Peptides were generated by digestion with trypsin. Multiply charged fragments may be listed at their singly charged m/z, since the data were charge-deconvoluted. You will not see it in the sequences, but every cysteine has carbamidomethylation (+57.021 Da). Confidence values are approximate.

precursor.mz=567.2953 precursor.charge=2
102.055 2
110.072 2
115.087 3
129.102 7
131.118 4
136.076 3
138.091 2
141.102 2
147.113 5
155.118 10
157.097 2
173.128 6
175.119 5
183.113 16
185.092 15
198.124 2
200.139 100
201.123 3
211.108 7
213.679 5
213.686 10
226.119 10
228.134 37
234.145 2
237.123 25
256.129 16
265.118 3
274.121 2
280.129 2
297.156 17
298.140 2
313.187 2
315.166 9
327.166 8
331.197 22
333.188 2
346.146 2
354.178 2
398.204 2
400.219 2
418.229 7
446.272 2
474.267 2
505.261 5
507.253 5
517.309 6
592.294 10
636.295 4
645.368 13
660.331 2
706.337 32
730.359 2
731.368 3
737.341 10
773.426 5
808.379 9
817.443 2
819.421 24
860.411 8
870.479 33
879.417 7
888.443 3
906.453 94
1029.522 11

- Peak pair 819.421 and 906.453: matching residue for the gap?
  Gap of 87.032 observed, consistent with residue mass 87.032 for serine (S).

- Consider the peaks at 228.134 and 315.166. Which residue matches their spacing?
  It works out to 87.032, which fits serine (S) (residue mass 87.032).

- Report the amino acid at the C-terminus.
  K, that is, lysine.

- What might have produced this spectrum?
  NLSINSSSPSK
P(correct): 99%
Alternative assignments: none close

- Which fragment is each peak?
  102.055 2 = ?
110.072 2 = ?
115.087 3 = ?
129.102 7 = y1-H2O
131.118 4 = ?
136.076 3 = ?
138.091 2 = ?
141.102 2 = ?
147.113 5 = y1
155.118 10 = ?
157.097 2 = int SP-CO
173.128 6 = int LS-CO
175.119 5 = ?
183.113 16 = int LS-H2O
185.092 15 = int SP
198.124 2 = ?
200.139 100 = a2
201.123 3 = int LS
211.108 7 = b2-NH3
213.679 5 = ?
213.686 10 = ?
226.119 10 = ?
228.134 37 = b2
234.145 2 = y2
237.123 25 = ?
256.129 16 = ?
265.118 3 = ?
274.121 2 = ?
280.129 2 = ?
297.156 17 = b3-H2O
298.140 2 = b3-NH3
313.187 2 = y3-H2O
315.166 9 = b3
327.166 8 = ?
331.197 22 = y3
333.188 2 = ?
346.146 2 = ?
354.178 2 = ?
398.204 2 = ?
400.219 2 = y4-H2O
418.229 7 = y4
446.272 2 = ?
474.267 2 = ?
505.261 5 = y5
507.253 5 = ?
517.309 6 = ?
592.294 10 = y6
636.295 4 = ?
645.368 13 = ?
660.331 2 = ?
706.337 32 = y7
730.359 2 = ?
731.368 3 = ?
737.341 10 = ?
773.426 5 = ?
808.379 9 = ?
817.443 2 = ?
819.421 24 = y8
860.411 8 = ?
870.479 33 = ?
879.417 7 = ?
888.443 3 = y9-H2O
906.453 94 = y9
1029.522 11 = ?

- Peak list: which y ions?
  y1, y2, y3, y4, y5, y6, y7, y8 and y9.

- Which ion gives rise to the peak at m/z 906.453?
  The signal at m/z 906.453 is annotated y9: the last 9 residues (SINSSSPSK), charge 1+.

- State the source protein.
  TOM1-like protein 2 (LOC107763152, A0A1S3XB94, Nicotiana tabacum), residues 481 to 491; it is shared, with other genes numbering 1.